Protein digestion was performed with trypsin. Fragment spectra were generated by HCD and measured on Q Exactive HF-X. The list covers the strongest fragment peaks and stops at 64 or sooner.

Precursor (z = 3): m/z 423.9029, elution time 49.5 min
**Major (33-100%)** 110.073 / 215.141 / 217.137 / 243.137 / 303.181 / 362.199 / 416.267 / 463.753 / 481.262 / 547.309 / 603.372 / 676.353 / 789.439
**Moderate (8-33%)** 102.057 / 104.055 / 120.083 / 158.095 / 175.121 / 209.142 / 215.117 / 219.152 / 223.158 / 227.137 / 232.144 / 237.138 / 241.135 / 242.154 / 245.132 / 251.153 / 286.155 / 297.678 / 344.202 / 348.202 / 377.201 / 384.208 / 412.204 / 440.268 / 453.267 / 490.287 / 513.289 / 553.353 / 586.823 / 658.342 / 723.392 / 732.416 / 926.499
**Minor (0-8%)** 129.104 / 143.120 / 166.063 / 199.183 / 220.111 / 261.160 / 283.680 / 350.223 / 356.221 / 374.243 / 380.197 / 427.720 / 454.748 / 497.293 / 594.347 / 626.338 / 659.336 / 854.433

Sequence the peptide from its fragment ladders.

Since the precursor at m/z 423.9029 has charge 3+, its neutral mass is 1268.687 Da.

From the C-terminus, the y series, with water plus one proton (19.018) as its origin:
y1 175.121: +156.103 = R
y2 232.144: +57.023 = G
y3 303.181: +71.037 = A
y4 416.267: +113.086 = L/I
y5 547.309: +131.042 = M
y6 676.353: +129.044 = E
y7 789.439: +113.086 = L/I
y8 926.499: +137.060 = H
End of the y ladder to MH+: 343.20 = unidentified residues

The b series goes from the N-terminus, and its starting value is a proton (1.007):
b2 245.132: +244.125 = a gap consistent with F + P, or L/I + M
b3 344.202: +99.070 = V
b4 481.262: +137.060 = H
b5 594.347: +113.085 = L/I
b6 723.392: +129.045 = E
b7 854.433: +131.041 = M

These singly charged ions give only part of the sequence: [244.125 Da]VHLEMLAGR. Leu and Ile weigh the same, so both are written L.

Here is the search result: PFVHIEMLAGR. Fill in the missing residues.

244.125 = PF (calculated 244.121)
Peptide mass: 1268.670 Da (calculated).

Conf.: 99%
Assignments:
102.057: Imm-E
104.055: Imm-M
110.073: Imm-H
120.083: Imm-F
158.095: y1-NH3
175.121: y1
209.142: internal-VH-CO
215.117: y2-NH3
215.141: internal-IE-CO
217.137: a2
223.158: internal-HI-CO
232.144: y2
237.138: internal-VH
241.135: b4++
242.154: internal-LAG
243.137: internal-IE
245.132: b2
251.153: internal-HI
286.155: y3-NH3
297.678: b5++
303.181: y3
344.202: b3
350.223: internal-VHI
362.199: b6++
380.197: internal-HIE
384.208: internal-FVH
416.267: y4
427.720: b7++
453.267: a4
454.748: y8-H2O++
463.753: y8++
481.262: b4
497.293: internal-FVHI
513.289: y9++
547.309: y5
586.823: y10++
594.347: b5
658.342: y6-H2O
676.353: y6
723.392: b6
789.439: y7
854.433: b7
926.499: y8